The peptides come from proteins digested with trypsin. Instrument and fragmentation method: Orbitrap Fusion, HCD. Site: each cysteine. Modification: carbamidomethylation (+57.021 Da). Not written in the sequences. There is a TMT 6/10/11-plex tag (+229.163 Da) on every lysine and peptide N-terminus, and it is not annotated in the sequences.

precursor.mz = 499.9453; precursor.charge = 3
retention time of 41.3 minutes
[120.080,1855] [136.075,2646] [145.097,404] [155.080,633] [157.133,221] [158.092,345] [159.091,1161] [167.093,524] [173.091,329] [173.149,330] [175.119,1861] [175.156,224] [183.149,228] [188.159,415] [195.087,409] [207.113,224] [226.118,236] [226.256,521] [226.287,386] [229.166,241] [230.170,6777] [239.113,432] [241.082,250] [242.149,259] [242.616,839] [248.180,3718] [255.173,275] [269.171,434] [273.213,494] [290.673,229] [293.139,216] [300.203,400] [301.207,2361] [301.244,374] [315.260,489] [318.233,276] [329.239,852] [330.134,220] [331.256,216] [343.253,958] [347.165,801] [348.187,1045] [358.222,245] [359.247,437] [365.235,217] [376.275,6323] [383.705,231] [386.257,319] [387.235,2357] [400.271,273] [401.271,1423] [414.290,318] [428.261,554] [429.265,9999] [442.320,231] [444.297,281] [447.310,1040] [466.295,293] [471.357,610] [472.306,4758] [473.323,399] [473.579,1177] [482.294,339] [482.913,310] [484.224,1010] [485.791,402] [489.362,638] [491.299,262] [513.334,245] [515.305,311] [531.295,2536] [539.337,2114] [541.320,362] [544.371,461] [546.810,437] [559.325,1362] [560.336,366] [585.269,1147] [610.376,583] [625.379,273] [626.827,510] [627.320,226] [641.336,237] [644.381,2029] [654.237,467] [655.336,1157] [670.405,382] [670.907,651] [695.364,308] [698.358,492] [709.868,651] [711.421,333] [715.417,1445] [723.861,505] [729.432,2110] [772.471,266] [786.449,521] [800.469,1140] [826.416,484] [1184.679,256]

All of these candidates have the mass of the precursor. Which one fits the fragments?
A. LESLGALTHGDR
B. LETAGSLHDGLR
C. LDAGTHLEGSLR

Answer: A, LESLGALTHGDR. b and y ions matched: 12 for A, 3 for B and 2 for C.

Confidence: confident, 99%
Annotated peaks:
230.170 → intact tag
729.432 → b5
175.119 → y1
559.325 → b3
585.269 → y5
800.469 → b6
484.224 → y4
343.253 → b1
242.616 → y4(2+)
347.165 → y3
698.358 → y6
315.260 → a1
826.416 → y8
541.320 → b3-H2O
158.092 → y1-NH3
711.421 → b5-H2O
444.297 → a2
772.471 → a6
293.139 → y5(2+)